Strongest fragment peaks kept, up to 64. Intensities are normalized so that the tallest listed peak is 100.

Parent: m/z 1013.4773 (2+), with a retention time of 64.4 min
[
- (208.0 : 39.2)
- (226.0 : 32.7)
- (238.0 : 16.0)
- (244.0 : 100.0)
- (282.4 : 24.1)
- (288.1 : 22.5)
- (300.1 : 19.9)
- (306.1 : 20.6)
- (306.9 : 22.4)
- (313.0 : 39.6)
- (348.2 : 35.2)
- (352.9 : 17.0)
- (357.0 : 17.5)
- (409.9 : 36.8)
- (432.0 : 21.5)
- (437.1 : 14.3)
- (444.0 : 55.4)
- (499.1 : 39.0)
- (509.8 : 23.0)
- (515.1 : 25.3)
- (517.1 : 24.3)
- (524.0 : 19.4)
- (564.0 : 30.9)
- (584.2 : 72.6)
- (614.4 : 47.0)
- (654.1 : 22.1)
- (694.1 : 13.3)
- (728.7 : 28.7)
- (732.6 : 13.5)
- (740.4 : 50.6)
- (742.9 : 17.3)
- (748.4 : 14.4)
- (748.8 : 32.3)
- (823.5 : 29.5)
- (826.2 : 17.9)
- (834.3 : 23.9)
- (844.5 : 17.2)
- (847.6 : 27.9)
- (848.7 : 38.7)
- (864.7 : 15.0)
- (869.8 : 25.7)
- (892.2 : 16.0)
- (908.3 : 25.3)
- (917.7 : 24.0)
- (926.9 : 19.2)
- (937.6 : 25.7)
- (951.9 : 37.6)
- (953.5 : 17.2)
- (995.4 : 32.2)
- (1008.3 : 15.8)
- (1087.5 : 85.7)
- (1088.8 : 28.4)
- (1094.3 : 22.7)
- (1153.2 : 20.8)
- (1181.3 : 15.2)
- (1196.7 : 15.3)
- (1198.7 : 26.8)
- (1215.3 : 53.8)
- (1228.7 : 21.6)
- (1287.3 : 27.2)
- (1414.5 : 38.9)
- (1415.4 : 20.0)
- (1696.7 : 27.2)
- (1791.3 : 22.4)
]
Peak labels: y2-H2O or b2-H2O at 226.0, y2 or b2 at 244.0, b3-H2O at 313.0, y4 at 444.0, b5 at 499.1, y5 at 515.1, a6 or y6-H2O at 584.2, b8 at 740.4, y9-H2O at 826.2, y9 at 844.5, y19^2 at 848.7, y12 at 1087.5, b12-NH3 at 1094.3, y13 at 1215.3, y16 at 1414.5, y16 M+1 at 1415.4
Best hit: DQSPALGAAQGDANGASAAEPK, highly likely
Modifications: none
Theoretical neutral mass: 2024.9399 Da
Matched intensity: 39%
Precursor neutral mass: 2024.940 Da
Residues whose order the peaks leave open: D1-S3, P4-A5, G7-A8, G11-A13, N14-S17, A19-K22

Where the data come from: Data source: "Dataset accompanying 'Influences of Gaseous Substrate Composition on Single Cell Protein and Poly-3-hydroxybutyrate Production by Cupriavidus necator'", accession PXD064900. Taxon: Cupriavidus necator H16. Experimental condition: strain: H16 (ATCC 17699); material: cell pellet; medium: defined minimal medium DSM 55 modified. The digesting enzyme was trypsin. The instrument was Orbitrap Fusion Lumos. Fragment m/z values are accurate only to about 0.5.